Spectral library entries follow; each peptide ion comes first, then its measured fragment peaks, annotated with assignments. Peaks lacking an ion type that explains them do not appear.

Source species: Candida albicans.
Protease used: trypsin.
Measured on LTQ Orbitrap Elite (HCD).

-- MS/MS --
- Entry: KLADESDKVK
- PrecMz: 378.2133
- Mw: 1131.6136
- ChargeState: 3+
m/z (Th)	INTENSITY	ion
129.103	100.0	y1-H2O
147.114	26.4	y1
102.056	21.8	imm. E
130.087	18.7	y1-NH3
576.338	11.9	y5
411.225	11.5	b4-NH3
820.409	10.9	y7
246.183	10.0	y2
428.253	9.9	b4
374.279	9.2	y3
891.451	8.5	y8
489.307	8.1	y4
430.232	7.2	internal SDKV
344.190	6.9	y6-H2O(2+)
705.376	6.3	y6
225.161	6.0	b2-NH3
343.200	4.9	internal DKV
687.373	4.4	y6-H2O
228.172	4.1	y2-H2O
446.227	4.1	y8(2+)
313.224	4.0	b3
296.197	4.0	b3-NH3
331.162	3.8	internal SDK
313.154	3.8	internal SDK-H2O
300.157	3.7	internal LAD
288.672	3.7	y5(2+)
410.708	3.7	y7(2+)
101.108	3.7	a1
502.770	3.6	y9(2+)
Match confidence: very strong, 99%

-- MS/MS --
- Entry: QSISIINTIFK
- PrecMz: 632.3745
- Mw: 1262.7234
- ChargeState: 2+
m/z (Th)	INTENSITY	ion
129.103	100.0	y1-H2O
120.082	87.0	imm. F
147.114	51.2	y1
294.183	48.9	y2
735.444	47.9	y6
198.089	43.6	b2-H2O
935.562	42.1	y8
311.173	36.7	b3-H2O
216.099	36.5	b2
101.072	34.1	a1
623.367	33.1	precursor-H2O(2+)
130.087	28.8	y1-NH3
329.184	28.5	b3
188.104	22.3	a2
622.362	20.2	y5
511.288	18.3	b5-H2O
399.187	15.4	b4-NH3
199.072	14.9	b2-NH3
839.468	13.5	b8-H2O
718.415	13.2	y6-NH3
Match confidence: very strong, 99%

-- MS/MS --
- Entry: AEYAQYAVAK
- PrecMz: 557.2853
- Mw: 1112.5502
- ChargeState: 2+
m/z (Th)	INTENSITY	ion
136.076	100.0	imm. Y
129.103	39.1	y1-H2O
173.093	31.0	a2
102.056	26.7	imm. E
147.114	25.6	y1
201.088	20.1	b2
130.087	16.0	y1-NH3
101.072	14.8	imm. Q
750.420	11.5	y7
317.220	11.2	y3
218.151	9.9	y2
913.481	6.9	y8
Match confidence: very strong, 99%